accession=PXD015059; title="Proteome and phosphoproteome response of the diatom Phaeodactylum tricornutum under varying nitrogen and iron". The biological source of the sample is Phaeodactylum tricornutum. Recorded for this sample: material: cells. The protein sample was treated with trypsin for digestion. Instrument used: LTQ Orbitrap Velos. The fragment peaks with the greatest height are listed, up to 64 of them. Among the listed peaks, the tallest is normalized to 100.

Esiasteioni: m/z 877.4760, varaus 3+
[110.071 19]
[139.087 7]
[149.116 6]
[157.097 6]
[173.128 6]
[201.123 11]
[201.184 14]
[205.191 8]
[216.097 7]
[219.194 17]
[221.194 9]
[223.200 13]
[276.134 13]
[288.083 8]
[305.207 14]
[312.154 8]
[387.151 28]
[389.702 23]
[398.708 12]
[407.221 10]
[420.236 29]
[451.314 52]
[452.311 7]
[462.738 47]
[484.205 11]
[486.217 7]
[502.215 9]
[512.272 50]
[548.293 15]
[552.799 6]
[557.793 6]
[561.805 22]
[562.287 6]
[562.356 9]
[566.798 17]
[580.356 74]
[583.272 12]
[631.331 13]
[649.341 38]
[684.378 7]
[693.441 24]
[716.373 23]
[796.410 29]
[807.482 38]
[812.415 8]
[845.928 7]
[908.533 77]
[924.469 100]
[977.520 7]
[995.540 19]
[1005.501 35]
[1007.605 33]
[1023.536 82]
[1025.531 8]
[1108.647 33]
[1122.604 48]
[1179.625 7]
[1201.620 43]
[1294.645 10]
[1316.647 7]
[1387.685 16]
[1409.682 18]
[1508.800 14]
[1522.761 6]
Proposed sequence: (+304.21)-N(+0.98)GATFQVVGDDLTVTNIEK(+304.21), probability 99%
PTMs: an iTRAQ 8-plex tag on the N-terminus, deamidation on N1 and an iTRAQ 8-plex tag on K19
Molecular formula: C101[13C]14H188N28[15N]2O39
Monoisotopic mass: 2629.4060 Da
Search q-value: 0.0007
From protein: phosphopyruvate hydratase (Q5WQL9)
Residues: 294-312
Assignments:
  924.469 b6
  1023.536 b7
  908.533 y5
  580.356 y2
  451.314 y1
  1122.604 b8
  649.341 b4
  807.482 y4
  1108.647 y7
  1007.605 y6
  420.236 b1
  796.410 b5
  387.151 int VGDD
  693.441 y3
  995.540 a7
  1409.682 b11
  548.293 b3
  1508.800 y11
  276.134 int FQ
  631.331 b4-H2O
  201.123 int TV
  1294.645 b10
  288.083 int GDD
  216.097 int TN
  1179.625 b9
  1522.761 b12
  173.128 int TV-CO
  157.097 int VG